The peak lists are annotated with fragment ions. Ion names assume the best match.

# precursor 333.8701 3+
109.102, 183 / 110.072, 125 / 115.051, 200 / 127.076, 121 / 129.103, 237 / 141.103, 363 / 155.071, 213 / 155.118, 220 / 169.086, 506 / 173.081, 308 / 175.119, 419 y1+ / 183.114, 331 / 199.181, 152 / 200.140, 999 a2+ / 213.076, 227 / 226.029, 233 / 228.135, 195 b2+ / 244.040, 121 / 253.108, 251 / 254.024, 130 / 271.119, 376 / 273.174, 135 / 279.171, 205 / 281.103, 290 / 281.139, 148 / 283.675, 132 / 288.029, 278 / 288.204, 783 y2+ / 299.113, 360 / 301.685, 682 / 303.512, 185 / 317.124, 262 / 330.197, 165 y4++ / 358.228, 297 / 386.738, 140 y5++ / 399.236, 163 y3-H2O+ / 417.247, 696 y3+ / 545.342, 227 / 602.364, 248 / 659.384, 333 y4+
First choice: NLIK(+114.04)ELR (confidence 0.99)
Mods: a diglycine remnant of ubiquitin on K4 | Chemical formula: C43H78N14O13 | Calculated monoisotopic mass: 998.5873 Da | Precursor mass error: +1.2 ppm | Intensity explained: 33% | Bonds covered: 5 of 6 | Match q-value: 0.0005 | Protein match: Proton-coupled zinc antiporter SLC30A1 (SLC30A1, Q9Y6M5) | Residues: 355-361 | Taxon: Homo sapiens | Measured neutral mass: 998.588 Da

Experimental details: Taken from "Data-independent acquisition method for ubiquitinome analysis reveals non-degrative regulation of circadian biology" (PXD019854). The sample material stems from Homo sapiens. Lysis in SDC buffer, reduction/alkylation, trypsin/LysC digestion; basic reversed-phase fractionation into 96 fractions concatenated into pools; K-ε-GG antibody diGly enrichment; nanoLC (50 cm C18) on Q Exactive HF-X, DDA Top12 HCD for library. Conditions of this sample: strain: U2OS; material: cells; treatment: MG132 (proteasome inhibitor); dose: 10 µM; time: 4 h; medium: DMEM with 10% fetal bovine serum; extract: diGly (K-ε-GG) antibody enrichment; fraction: pool P2. The enzyme used for digestion was trypsin. The technique used to fragment the peptides was HCD.